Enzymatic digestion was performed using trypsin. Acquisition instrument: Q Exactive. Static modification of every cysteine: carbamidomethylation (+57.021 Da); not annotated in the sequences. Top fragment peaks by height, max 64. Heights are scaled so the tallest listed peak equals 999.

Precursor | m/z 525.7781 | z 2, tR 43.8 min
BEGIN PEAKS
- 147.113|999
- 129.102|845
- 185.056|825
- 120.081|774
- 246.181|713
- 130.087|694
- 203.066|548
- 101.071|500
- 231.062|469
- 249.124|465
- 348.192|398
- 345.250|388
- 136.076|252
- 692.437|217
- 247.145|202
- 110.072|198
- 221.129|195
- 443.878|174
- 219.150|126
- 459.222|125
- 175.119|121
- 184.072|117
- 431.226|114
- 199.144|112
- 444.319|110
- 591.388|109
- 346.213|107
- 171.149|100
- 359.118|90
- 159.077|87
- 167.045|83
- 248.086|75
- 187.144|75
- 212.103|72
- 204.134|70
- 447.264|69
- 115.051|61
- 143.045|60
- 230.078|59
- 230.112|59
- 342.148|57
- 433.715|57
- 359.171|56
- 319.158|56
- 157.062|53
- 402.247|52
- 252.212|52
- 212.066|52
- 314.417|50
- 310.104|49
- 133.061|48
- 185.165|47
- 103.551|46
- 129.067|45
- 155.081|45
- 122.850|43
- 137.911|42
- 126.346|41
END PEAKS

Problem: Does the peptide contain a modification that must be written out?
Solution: No, nothing to report.

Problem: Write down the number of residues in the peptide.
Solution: Residues: 9.

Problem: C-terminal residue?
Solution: Lysine, symbol K.

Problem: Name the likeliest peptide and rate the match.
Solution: DDQTFVVVK - near certain

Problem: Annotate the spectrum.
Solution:
  101.071 immonium Q
  120.081 immonium F
  129.102 y1-H2O
  130.087 y1-NH3
  147.113 y1
  171.149 int(VV-CO)
  199.144 int(VV)
  203.066 a2
  212.103 int(QT-H2O)
  219.150 int(FV-CO)
  221.129 int(TF-CO)
  230.112 int(QT)
  231.062 b2
  246.181 y2
  247.145 int(FV)
  249.124 int(TF)
  345.250 y3
  346.213 int(FVV)
  348.192 int(TFV)
  359.118 b3
  444.319 y4
  447.264 int(TFVV)
  591.388 y5
  692.437 y6

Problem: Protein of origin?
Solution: SpoIIE family protein phosphatase (FUT82_07455, A0A0B7GYD6, Treponema phagedenis), residues 542 to 550.

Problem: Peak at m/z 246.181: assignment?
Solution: Peak m/z 246.181 -> y2: the last 2 residues (VK), charge 1+.

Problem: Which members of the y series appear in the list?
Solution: y1, y2, y3, y4, y5 and y6.